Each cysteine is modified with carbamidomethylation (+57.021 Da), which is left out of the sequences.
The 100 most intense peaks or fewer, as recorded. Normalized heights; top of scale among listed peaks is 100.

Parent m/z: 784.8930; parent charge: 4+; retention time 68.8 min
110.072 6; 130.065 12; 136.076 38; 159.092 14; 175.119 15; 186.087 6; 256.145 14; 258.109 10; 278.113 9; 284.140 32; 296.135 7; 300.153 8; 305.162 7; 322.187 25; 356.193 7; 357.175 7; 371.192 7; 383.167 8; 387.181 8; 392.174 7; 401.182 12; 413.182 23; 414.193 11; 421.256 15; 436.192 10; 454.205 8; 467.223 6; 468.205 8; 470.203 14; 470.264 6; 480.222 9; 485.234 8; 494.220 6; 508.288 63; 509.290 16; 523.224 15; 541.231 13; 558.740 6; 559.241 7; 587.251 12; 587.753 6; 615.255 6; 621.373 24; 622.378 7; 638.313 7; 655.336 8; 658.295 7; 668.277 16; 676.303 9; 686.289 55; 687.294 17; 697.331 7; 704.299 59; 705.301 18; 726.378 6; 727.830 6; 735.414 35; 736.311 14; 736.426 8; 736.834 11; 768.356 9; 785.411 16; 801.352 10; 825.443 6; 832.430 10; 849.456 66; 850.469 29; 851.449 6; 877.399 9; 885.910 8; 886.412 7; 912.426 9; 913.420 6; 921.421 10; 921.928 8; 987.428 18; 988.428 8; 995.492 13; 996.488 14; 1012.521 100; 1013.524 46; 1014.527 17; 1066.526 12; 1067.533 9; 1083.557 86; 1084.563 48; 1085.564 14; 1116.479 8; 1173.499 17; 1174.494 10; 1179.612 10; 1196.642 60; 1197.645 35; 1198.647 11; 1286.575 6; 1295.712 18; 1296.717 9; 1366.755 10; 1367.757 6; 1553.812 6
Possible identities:
1. ASHSASYPWEGLNALDAAVLAYNNLSVFR - 99%
PTMs: none
Calculated mass: 3135.5414 Da
Error: +0.5 ppm
Backbone bonds with an ion: 22 of 28
From protein: Xaa-Arg dipeptidase (PM20D2, Q8IYS1)
Protein positions: 214-242
Protein's organism: Homo sapiens
Order taken from the database: A1-H3, N13-A17
Identified fragments: y1 at 175.119, y2 at 322.187, y3 at 421.256, y4 at 508.288, y5 at 621.373, y6 at 735.414, y7 at 849.456, y8 at 1012.521, y9 at 1083.557, y10 at 1196.642, y11 at 1295.712, y12 at 1366.755, b3 at 296.135, b4 at 383.167, b5 at 454.205, b6 at 541.231, b7 at 704.299, b8 at 801.352, b8(2+) at 401.182, b9 at 987.428, b9(2+) at 494.220, b10 at 1116.479, b10(2+) at 558.740, b11 at 1173.499, b11(2+) at 587.251, b12 at 1286.575, b17(2+) at 885.910, b18(2+) at 921.421, y2-NH3 at 305.162, y7-NH3 at 832.430, y8-NH3 at 995.492, y9-NH3 at 1066.526, y10-NH3 at 1179.612, b5-H2O at 436.192, b6-H2O at 523.224, b7-H2O at 686.289, b8-H2O(2+) at 392.174, b17-NH3(2+) at 877.399, b18-H2O(2+) at 912.426, a7 at 676.303, int(NA) at 186.087, int(PW-CO) at 256.145, int(DAA) at 258.109, int(YN) at 278.113, int(PW) at 284.140, int(EGL) at 300.153, int(GLNA) at 356.193, int(DAAV) at 357.175, int(ALDA) at 371.192, int(PWE) at 413.182, int(PWEG) at 470.203, int(PWEGLN) at 697.331, immonium H at 110.072, immonium Y at 136.076, immonium W at 159.092, y4 M+1 at 509.290, b10(2+) M+1 at 559.241, b11(2+) M+1 at 587.753, y5 M+1 at 622.378, b7-H2O M+1 at 687.294, b7 M+1 at 705.301, b17(2+) M+1 at 886.412, b18(2+) M+1 at 921.928, b9 M+1 at 988.428, y8-NH3 M+1 at 996.488, y8 M+1 at 1013.524, y8 M+2 at 1014.527, y9-NH3 M+1 at 1067.533, y9 M+1 at 1084.563, y9 M+2 at 1085.564, b11 M+1 at 1174.494, y10 M+1 at 1197.645, y10 M+2 at 1198.647, y11 M+1 at 1296.717, y12 M+1 at 1367.757

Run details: This sample is of Homo sapiens origin. Cleaved with trypsin. Peptide fragmentation: HCD.